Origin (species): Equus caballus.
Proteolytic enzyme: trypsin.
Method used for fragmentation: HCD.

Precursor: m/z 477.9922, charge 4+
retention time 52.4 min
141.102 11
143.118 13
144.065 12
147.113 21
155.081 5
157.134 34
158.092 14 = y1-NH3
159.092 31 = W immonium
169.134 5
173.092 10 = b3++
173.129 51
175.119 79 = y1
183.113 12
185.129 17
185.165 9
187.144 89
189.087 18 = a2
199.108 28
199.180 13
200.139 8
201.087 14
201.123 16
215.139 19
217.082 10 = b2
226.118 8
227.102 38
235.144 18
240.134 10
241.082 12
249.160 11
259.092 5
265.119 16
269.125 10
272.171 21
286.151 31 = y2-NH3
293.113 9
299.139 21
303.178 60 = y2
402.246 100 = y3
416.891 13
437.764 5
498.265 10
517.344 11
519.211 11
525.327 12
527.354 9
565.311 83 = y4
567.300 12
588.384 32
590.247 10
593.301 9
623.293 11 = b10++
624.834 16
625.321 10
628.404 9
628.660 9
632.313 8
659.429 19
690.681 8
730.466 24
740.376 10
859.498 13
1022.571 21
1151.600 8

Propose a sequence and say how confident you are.
DTKQKWEAEEVYVQR (prob. 99%)
Further peaks fit a co-eluting peptide: LAPEYEAAATRLK [z=3] - 147.113 y1, 185.129 b2, 517.344 y4, 588.384 y5, 859.498 y8, 1151.600 y10